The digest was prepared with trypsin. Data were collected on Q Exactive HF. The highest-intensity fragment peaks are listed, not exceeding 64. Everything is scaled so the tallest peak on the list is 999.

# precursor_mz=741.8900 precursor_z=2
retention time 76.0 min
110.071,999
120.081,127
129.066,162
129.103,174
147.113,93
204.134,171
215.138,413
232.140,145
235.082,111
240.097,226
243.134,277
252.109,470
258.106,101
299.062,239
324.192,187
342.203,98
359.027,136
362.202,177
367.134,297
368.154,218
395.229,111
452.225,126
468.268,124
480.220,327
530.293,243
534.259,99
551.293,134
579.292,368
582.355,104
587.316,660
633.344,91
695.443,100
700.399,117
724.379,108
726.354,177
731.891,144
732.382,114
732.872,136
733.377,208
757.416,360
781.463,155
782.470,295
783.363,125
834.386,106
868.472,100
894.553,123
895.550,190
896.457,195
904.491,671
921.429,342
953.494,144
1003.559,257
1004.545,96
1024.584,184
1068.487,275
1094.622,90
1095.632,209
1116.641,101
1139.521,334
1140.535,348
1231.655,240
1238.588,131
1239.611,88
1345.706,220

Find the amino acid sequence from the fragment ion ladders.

The precursor, m/z 741.8900 with charge state 2+, has neutral mass 1481.765 Da.

Reading from the C-terminal end, the y series starts at water plus a proton (19.018):
y1 147.113: +128.095 = K
y2 204.134: +57.021 = G
y4 362.202: +158.068 = a gap consistent with A + S, or G + T
y6 530.293: +168.091 = a gap consistent with A + P
y7 587.316: +57.023 = G
y8 700.399: +113.083 = L/I
y9 757.416: +57.017 = G
y10 904.491: +147.075 = F
y11 1003.559: +99.068 = V
y12 1116.641: +113.082 = L/I
y13 1231.655: +115.014 = D
y14 1345.706: +114.051 = N
Step from the final y ion to the whole peptide (MH+): 137.07 = H

Stepping through the b ions from the N-terminus, beginning from a proton (1.007):
b2 252.109: +251.102 = a gap consistent with H + N
b3 367.134: +115.025 = D
b4 480.220: +113.086 = L/I
b5 579.292: +99.072 = V
b6 726.354: +147.062 = F
b8 896.457: +170.103 = a gap consistent with A + V, or G + L/I
b9 953.494: +57.037 = G

Together the steps give HNDLVFGLG(168.091 Da)(158.068 Da)GK, with each open stretch written as its mass. Each L may be isoleucine.

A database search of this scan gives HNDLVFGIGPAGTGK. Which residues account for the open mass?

Gap 168.091 -> PA (168.090)
Gap 158.068 -> GT (158.069)
The peptide's calculated mass is 1481.763 Da.

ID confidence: 0.99
Annotated peaks:
| m/z | ion |
|---|---|
| 110.07 | immonium H |
| 120.08 | immonium F |
| 129.07 | internal-AG |
| 129.10 | y1-H2O |
| 147.11 | y1 |
| 204.13 | y2 |
| 235.08 | b2-NH3 |
| 252.11 | b2 |
| 362.20 | y4 |
| 367.13 | b3 |
| 452.23 | a4 |
| 480.22 | b4 |
| 530.29 | y6 |
| 551.29 | a5 |
| 579.29 | b5 |
| 587.32 | y7 |
| 700.40 | y8 |
| 726.35 | b6 |
| 732.87 | precursor-H2O++ |
| 733.38 | precursor-NH3++ |
| 757.42 | y9 |
| 868.47 | a8 |
| 896.46 | b8 |
| 904.49 | y10 |
| 953.49 | b9 |
| 1003.56 | y11 |
| 1116.64 | y12 |
| 1231.66 | y13 |
| 1345.71 | y14 |